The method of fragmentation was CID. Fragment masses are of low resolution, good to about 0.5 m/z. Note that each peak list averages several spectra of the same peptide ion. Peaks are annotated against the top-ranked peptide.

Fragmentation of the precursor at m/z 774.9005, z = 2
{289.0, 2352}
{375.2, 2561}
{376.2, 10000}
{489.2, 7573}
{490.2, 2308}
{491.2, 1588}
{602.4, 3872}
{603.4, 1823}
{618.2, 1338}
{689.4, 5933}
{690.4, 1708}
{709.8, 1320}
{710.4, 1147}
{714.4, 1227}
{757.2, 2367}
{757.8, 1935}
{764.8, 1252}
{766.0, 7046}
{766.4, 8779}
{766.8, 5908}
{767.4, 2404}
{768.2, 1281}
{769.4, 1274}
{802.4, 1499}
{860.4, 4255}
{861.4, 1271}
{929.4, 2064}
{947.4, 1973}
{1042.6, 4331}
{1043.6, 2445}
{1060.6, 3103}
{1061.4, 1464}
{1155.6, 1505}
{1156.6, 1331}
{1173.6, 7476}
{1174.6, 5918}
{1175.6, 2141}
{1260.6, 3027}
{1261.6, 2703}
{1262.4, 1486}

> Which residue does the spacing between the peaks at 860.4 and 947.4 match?
The spacing of 87.0 matches serine (S), whose residue mass is 87.0.

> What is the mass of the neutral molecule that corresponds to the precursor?
The value is 1547.786 Da, the product of (m/z − 1.00728) and 2.

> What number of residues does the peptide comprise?
Residues: 13.

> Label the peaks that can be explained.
[(376.2, "y3 +SNR"), (602.4, "y5 +LL"), (689.4, "y6 +S"), (802.4, "y7 +L"), (1060.6, "y9 +EE"), (1173.6, "y10 +L"), (618.2, "b5"), (860.4, "b7 +EL"), (947.4, "b8 +S"), (1260.6, "b11 +LLS"), (929.4, "b8-H2O"), (489.2, "b4 or y4"), (1155.6, "b10-H2O or y10-H2O"), (766.0, "prec-H2O++"), (603.4, "y5 13C"), (690.4, "y6 13C"), (861.4, "b7 13C"), (1061.4, "y9 13C"), (1174.6, "y10 13C"), (1261.6, "b11 13C")]

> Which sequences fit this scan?
1) DIM[Oxidation]LEELSLLSNR, 99%

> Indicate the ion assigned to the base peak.
Identity of m/z 376.2: y3 - the last 3 residues (SNR), charge 1+.

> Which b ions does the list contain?
b5, b7, b8 and b11.